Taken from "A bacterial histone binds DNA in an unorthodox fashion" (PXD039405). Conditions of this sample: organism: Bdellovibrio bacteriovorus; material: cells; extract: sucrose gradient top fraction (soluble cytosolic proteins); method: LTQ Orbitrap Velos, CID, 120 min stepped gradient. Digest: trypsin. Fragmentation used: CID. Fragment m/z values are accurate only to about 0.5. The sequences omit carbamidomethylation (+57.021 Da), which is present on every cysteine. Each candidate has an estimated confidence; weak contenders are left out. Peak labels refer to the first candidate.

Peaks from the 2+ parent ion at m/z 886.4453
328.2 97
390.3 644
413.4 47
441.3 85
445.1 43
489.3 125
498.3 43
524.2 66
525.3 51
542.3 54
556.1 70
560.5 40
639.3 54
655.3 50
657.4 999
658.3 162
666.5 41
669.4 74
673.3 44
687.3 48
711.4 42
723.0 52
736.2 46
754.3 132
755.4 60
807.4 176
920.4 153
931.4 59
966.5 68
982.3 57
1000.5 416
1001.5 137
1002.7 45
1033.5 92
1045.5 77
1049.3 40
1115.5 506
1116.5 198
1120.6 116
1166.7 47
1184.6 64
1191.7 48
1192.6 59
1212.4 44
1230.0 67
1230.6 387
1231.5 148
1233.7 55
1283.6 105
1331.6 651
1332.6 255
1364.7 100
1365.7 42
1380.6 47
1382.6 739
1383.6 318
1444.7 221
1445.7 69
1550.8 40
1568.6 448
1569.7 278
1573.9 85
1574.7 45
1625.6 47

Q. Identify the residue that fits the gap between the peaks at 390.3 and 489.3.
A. That is a gap of 99.0, so it matches valine (V) (residue mass 99.1).

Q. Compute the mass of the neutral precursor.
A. 1770.876 Da. Working: subtract the proton mass 1.00728 from the m/z, then multiply by 2.

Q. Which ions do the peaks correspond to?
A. {"y3 +WGK": 390.3, "y4 +V": 489.3, "y5 +A": 560.5, "y9": 1000.5, "y10 +D": 1115.5, "y11 +D": 1230.6, "y12 +T": 1331.6, "y12²⁺": 666.5, "y13 +I": 1444.7, "y13²⁺": 723.0, "y14 +E": 1573.9, "b3 +VVE": 328.2, "b4 +I": 441.3, "b12": 1283.6, "b13 +V": 1382.6, "b14 +W": 1568.6, "b15 +G": 1625.6, "b5-H2O": 524.2, "b7-H2O": 754.3, "b13-H2O": 1364.7, "b14-H2O": 1550.8, "a4": 413.4, "a11": 1184.6, "y6 or b6": 657.4, "y9 13C": 1001.5, "y10 13C": 1116.5, "y11 13C": 1231.5, "y12 13C": 1332.6, "b13 13C": 1383.6, "y13 13C": 1445.7, "b14 13C": 1569.7, "y14 13C": 1574.7}

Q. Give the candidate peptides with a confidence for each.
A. VVEITDDIDDPAVWGK, probability 99%

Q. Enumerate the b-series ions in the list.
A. b3, b4, b12, b13, b14 and b15.

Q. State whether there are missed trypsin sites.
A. No.